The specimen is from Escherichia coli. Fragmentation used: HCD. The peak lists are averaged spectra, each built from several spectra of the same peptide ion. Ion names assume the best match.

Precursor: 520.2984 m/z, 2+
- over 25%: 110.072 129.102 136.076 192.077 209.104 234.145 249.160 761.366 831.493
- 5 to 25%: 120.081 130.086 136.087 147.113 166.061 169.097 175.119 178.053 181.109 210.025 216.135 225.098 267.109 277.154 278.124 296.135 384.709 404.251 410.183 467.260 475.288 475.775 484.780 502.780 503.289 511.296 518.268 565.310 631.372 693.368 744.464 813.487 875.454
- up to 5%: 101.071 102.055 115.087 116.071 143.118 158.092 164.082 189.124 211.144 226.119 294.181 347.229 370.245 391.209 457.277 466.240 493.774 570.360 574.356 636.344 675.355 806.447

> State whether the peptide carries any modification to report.
No.

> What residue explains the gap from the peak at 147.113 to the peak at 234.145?
Peak-to-peak difference 87.032; matches serine (S), residue mass 87.032.

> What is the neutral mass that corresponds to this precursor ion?
A neutral mass of 1038.582 Da follows from (m/z − 1.00728) × 2.

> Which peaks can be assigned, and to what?
y1 147.113
y2 234.145
y3 347.229
y4 404.251
y5 475.288
y6 574.356
y7 631.372
y8 744.464
y9 831.493
y10++ 484.780
b2 209.104
b3 296.135
b5 466.240
b6 565.310
b7 636.344
b8 693.368
b9 806.447
y1-H2O 129.102
y1-NH3 130.086
y2-H2O 216.135
y5-H2O 457.277
y9-H2O 813.487
y10-H2O++ 475.775
b3-H2O 278.124
b4-H2O 391.209
b8-H2O 675.355
a2 181.109
precursor-H2O++ 511.296
internal HS 225.098
imm(H) 110.072

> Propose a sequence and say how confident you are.
1. AHSLGVAGISK (0.99)

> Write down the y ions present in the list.
y1, y2, y3, y4, y5, y6, y7, y8, y9 and y10.

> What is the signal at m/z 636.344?
The signal at m/z 636.344 is annotated b7: the first 7 residues (AHSLGVA), charge 1+.

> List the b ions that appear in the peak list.
b2, b3, b5, b6, b7, b8 and b9.